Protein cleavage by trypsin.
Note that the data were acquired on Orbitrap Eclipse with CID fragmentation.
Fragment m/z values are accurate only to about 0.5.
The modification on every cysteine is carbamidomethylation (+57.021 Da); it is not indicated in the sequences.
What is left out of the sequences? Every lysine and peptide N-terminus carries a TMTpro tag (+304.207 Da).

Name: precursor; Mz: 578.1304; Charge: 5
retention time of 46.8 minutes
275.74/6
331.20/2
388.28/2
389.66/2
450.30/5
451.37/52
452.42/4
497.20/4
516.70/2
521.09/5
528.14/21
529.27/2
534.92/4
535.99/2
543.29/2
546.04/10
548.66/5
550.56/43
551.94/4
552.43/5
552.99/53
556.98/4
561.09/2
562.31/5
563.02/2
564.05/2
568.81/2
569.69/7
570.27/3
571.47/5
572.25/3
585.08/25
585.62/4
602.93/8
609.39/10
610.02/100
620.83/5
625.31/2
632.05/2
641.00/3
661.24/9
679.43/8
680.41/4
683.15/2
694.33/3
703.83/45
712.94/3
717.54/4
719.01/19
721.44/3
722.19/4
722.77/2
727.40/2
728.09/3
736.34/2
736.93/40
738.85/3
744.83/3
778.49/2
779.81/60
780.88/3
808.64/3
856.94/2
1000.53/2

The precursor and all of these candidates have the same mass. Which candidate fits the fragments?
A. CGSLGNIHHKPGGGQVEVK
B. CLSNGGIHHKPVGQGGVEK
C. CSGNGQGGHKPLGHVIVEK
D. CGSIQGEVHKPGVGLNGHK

Best fit: A

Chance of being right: 99%
Peak assignments: 451.37 = y1+, 550.56 = y2+, 679.43 = y3+, 609.39 = b3+, 641.00 = b9++, 661.24 = b14+++, 736.93 = b16+++, 703.83 = y14+++ or b15+++, 779.81 = b17+++ or b5+, 452.42 = y1+ isotope, 680.41 = y3+ isotope